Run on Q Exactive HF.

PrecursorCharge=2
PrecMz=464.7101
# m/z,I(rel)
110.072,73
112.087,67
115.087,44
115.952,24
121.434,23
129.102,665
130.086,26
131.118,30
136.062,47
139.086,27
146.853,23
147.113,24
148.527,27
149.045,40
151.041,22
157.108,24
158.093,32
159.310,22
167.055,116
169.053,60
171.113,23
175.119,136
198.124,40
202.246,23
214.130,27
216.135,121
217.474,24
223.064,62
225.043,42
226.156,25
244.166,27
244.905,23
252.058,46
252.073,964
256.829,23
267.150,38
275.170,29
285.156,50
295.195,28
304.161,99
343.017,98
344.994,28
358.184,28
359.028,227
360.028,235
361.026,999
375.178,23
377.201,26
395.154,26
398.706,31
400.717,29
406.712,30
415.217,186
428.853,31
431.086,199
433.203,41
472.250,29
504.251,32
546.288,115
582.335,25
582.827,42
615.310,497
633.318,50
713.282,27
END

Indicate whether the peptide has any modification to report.
The answer is yes: phosphorylation on S3.

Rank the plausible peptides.
1) SKS(ph)IEER (0.98)

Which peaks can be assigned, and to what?
y1 = 175.119, y2 = 304.161, y3 = 433.203, y4 = 546.288, y5 = 713.282, b2 = 216.135, y1-H2O = 157.108, y1-NH3 = 158.093, y5-H3PO4 = 615.310, b2-H2O = 198.124, b3-H3PO4 = 285.156, Imm-R-NH3 = 112.087

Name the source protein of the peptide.
cAMP-regulated phosphoprotein 21 (ARPP21, Q9UBL0), residues 278 to 284; number of other genes with the same peptide: 1.